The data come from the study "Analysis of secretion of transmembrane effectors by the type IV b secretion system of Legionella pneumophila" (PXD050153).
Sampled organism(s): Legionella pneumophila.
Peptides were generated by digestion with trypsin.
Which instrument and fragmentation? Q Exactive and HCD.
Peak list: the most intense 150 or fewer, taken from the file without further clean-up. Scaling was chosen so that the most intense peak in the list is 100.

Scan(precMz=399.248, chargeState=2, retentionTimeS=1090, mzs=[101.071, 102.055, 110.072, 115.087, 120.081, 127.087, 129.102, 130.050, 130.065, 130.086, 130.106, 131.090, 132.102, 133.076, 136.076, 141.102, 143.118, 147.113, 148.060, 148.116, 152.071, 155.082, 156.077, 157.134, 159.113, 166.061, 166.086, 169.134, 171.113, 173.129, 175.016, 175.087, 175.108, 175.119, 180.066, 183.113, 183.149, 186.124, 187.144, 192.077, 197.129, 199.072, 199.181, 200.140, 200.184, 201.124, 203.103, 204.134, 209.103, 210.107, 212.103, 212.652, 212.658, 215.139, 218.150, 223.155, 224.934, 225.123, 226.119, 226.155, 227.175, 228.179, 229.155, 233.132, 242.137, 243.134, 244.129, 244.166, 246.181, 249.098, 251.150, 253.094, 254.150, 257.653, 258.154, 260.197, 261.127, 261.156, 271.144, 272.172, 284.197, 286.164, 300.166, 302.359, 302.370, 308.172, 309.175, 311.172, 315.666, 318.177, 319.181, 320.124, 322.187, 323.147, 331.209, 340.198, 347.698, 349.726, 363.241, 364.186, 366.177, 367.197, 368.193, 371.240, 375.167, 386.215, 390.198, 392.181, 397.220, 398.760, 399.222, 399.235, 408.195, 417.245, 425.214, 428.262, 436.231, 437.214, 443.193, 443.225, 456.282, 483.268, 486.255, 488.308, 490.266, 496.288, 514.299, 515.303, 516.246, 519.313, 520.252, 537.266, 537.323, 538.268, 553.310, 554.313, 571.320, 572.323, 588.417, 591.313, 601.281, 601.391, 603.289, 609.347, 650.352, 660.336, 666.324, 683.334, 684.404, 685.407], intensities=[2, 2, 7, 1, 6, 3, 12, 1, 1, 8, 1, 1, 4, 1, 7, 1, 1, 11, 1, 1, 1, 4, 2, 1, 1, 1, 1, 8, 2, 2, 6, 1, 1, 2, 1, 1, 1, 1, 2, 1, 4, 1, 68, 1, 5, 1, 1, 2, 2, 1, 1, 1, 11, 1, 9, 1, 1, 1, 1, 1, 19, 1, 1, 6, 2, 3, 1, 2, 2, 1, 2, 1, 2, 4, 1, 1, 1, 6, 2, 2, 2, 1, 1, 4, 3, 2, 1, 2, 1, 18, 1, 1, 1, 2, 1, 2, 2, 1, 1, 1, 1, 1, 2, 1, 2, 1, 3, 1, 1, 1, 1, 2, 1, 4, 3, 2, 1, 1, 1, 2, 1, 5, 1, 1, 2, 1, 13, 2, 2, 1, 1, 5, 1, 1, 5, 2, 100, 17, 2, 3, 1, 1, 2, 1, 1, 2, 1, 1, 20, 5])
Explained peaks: 147.113: y1 | 204.134: y2 | 261.156: y3 | 318.177: y4 | 417.245: y5 | 514.299: y6 | 257.653: y6 2+ | 571.320: y7 | 286.164: y7 2+ | 684.404: y8 | 227.175: b2 | 284.197: b3 | 129.102: y1-H2O | 130.086: y1-NH3 | 186.124: y2-H2O | 244.129: y3-NH3 | 300.166: y4-H2O | 363.241: b4-H2O | 199.181: a2 | 127.087: int(GP-CO) | 143.118: int(LG-CO) | 155.082: int(GP) | 169.134: int(PV-CO) | 171.113: int(LG) | 197.129: int(PV) | 254.150: int(GPV) | 311.172: int(GPVG) | 368.193: int(PVGGG) | 131.090: y1-NH3 iso1 | 148.116: y1 iso1 | 200.184: a2 iso1 | 228.179: b2 iso1 | 258.154: y6 2+ iso1 | 319.181: y4 iso1 | 515.303: y6 iso1 | 572.323: y7 iso1 | 685.407: y8 iso1
ID: LLGPVGGGK
ID confidence: very high
Modified residues: none
Monoisotopic mass: 796.4807 Da
Intensity explained: 64%
Cleavages seen: 8 of 8
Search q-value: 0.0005
Measured neutral mass: 796.481 Da
Peptide ends: one end was not made by the enzyme
Order not shown by the fragments: none